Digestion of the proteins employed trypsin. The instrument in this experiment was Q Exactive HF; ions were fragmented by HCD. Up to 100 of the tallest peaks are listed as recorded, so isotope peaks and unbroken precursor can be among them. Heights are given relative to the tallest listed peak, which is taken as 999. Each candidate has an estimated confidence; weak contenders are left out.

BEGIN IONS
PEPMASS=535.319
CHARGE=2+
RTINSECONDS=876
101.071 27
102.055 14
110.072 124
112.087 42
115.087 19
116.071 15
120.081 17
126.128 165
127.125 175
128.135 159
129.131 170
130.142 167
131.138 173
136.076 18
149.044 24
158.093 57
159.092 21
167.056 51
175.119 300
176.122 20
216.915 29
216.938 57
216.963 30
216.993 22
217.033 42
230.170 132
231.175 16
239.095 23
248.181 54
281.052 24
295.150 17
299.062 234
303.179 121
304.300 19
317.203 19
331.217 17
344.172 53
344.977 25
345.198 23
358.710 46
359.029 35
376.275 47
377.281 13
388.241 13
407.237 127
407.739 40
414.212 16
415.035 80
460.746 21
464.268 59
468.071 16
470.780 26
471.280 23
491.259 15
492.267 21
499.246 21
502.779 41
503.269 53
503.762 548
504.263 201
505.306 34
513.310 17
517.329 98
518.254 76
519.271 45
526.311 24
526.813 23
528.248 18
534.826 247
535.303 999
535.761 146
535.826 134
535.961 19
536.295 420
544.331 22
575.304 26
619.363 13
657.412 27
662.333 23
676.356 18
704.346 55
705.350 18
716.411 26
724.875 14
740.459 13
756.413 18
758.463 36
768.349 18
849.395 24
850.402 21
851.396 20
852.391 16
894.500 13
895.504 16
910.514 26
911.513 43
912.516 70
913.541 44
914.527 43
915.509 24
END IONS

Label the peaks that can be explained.
175.119 y(1) +R, 526.311 y(4) +ITH, 317.203 b(1) +(tmt)-S, 544.331 b(3) +NL, 657.412 b(4) +I, 758.463 b(5) +T, 158.093 y(1)-NH3, 295.150 y(2)-NH3, 740.459 b(5)-H2O, 110.072 immonium H, 112.087 immonium R-NH3, 230.170 tag ion, 126.128 reporter ion, 127.125 reporter ion, 128.135 reporter ion, 129.131 reporter ion, 130.142 reporter ion, 131.138 reporter ion, 176.122 y(1) M+1, 231.175 tag ion M+1

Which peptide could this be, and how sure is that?
(tmt)-SNLITHR
P(correct): 95%

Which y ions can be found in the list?
y1 and y4.

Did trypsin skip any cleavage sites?
Missed cleavages: none.